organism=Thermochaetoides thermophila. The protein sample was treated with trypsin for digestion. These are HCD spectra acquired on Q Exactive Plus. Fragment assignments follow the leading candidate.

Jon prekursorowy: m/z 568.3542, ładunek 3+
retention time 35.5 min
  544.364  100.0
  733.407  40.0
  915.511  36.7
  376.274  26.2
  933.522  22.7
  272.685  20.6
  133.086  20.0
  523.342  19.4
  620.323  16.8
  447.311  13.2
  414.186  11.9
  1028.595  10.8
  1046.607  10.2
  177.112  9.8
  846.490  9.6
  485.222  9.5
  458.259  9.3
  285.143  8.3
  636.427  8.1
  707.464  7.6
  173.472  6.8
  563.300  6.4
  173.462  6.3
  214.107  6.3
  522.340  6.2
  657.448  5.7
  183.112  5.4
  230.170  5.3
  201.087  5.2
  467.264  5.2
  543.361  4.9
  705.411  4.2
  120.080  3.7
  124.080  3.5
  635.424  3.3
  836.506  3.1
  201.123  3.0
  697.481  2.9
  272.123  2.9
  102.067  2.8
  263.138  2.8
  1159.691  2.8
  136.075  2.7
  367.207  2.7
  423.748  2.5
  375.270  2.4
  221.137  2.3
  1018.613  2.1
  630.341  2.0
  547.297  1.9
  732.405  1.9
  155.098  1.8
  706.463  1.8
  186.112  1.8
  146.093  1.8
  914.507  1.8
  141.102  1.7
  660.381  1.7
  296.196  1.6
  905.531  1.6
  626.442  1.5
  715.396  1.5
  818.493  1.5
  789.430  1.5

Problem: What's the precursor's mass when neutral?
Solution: Neutral mass: 1702.041 Da; formula: (m/z − 1.00728) × 3.

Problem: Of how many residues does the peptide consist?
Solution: 12 residues.

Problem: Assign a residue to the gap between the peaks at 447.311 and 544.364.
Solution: The residue matching the gap of 97.053 is proline (P), residue mass 97.053.

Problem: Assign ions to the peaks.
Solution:
  376.27 y1 +K[+229.1629]
  447.31 y2 +A
  544.36 y3 +P
  272.69 y3++
  657.45 y4 +I
  563.30 b3 +[+229.1629]-AFD
  620.32 b4 +G
  733.41 b5 +L
  846.49 b6 +L
  933.52 b7 +S
  1046.61 b8 +L
  1159.69 b9 +I
  715.40 b5-H2O
  915.51 b7-H2O
  1028.60 b8-H2O
  705.41 a5
  818.49 a6
  905.53 a7
  1018.61 a8
  183.11 int(LS-H2O)
  201.12 int(LS)
  120.08 imm F
  230.17 intact tag

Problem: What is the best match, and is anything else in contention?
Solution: [+229.1629]-AFDGLLSLIPAK[+229.1629]
Confidence: 0.99

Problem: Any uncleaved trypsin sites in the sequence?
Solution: No.

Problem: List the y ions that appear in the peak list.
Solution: y1, y2, y3 and y4.

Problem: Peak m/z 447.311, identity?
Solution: For m/z 447.311, the assignment is y2: the last 2 residues (AK), charge 1+.

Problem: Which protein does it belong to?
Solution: Uncharacterized protein (CTHT_0017370, G0S2I7, Chaetomium thermophilum), residues 18 to 29.